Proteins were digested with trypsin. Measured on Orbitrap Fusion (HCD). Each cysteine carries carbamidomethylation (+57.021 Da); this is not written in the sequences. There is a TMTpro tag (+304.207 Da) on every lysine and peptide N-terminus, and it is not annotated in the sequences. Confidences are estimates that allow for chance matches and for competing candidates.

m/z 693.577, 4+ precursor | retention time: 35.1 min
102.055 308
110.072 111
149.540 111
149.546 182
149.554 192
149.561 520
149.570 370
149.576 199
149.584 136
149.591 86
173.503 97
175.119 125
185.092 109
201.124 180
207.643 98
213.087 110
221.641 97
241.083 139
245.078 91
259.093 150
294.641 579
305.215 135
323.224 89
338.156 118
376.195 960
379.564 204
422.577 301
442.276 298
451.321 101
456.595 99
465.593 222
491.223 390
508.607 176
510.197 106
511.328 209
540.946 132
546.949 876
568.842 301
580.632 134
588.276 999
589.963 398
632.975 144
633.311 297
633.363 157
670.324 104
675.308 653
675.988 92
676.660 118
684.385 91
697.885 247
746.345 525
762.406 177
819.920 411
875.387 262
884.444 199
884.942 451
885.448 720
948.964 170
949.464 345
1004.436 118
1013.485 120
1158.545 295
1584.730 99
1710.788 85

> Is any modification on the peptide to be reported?
No modification to report.

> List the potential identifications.
1. HFKDEEEDEEEASPDGSGR (99%)

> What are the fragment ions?
- y1 +R, 175.119
- y4 +GSG, 376.195
- y5 +D, 491.223
- y6 +P, 588.276
- y6++, 294.641
- y7 +S, 675.308
- y7++, 338.156
- y8 +A, 746.345
- y9 +E, 875.387
- y10 +E, 1004.436
- b1 +H, 442.276
- b1++, 221.641
- b3++ +FK, 511.328
- b4++ +D, 568.842
- b4+++, 379.564
- b5++ +E, 633.363
- b5+++, 422.577
- b6++ +E, 697.885
- b6+++, 465.593
- b7++ +E, 762.406
- b7+++, 508.607
- b8++ +D, 819.920
- b8+++, 546.949
- b9++ +E, 884.444
- b9+++, 589.963
- b10++ +E, 948.964
- b10+++, 632.975
- b11++ +E, 1013.485
- b11+++, 675.988
- internal SP, 185.092
- internal PD, 213.087
- internal EE-H2O, 241.083
- internal DE, 245.078
- internal EE, 259.093
- imm. E, 102.055
- imm. H, 110.072
- whole tag, 305.215
- b10+++ isotope, 633.311
- b10++ isotope, 949.464

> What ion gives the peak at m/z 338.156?
The ion at m/z 338.156 is y7++, corresponding to the last 7 residues (SPDGSGR), charge 2+.

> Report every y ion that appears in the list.
y1, y4, y5, y6, y7, y8, y9 and y10.

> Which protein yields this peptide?
Zinc finger and BTB domain-containing protein 7A (Zbtb7a, O88939), residues 525 to 543.